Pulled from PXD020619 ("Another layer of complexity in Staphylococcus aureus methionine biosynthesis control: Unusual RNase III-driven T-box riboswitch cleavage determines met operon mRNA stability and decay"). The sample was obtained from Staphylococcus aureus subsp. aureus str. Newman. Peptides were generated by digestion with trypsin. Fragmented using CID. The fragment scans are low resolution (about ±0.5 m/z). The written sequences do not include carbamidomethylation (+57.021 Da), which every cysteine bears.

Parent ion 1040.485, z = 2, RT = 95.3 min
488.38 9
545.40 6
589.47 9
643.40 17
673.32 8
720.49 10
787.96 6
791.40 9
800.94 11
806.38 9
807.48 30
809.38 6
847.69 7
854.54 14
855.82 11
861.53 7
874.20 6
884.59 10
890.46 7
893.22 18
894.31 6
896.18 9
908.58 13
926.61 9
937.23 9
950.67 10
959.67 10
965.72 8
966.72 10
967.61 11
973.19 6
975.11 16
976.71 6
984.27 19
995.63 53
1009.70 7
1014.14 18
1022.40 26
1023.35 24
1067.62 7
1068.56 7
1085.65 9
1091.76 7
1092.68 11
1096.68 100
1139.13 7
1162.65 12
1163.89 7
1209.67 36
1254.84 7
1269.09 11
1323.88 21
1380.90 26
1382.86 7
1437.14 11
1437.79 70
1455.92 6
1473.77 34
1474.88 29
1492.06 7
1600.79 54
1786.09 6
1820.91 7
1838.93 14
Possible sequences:
#1 MYGQYGGNLTSTSMTFVSK(+8.01) 0.99
Modified residues: a heavy SILAC label on K19 | Elemental formula: C84[13C]6H138N20[15N]2O30S2 | Monoisotopic mass: 2078.9533 Da | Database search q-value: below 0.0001 | Source protein: Urease subunit alpha (ureC, A6QJD0) | Order taken from the database: G3-Q4, F16-V17, S18-K19
Assigned peaks:
- y(4), 488.38
- y(5), 589.47
- b(5), 643.40
- y(6), 720.49
- y(15)^2, 800.94
- y(7), 807.48
- b(8)-17, 854.54
- y(17)-18^2, 884.59
- y(8)-18, 890.46
- y(8), 908.58
- y(18)^2, 975.11
- y(9), 995.63
- b(10)-18, 1067.62
- b(10), 1085.65
- y(10), 1096.68
- y(11), 1209.67
- y(12), 1323.88
- y(13), 1380.90
- y(14), 1437.79
- b(14)-18, 1473.77
- b(14)-18 isotope, 1474.88
- y(15), 1600.79
- y(17), 1786.09
- b(17)-18, 1820.91
- b(17), 1838.93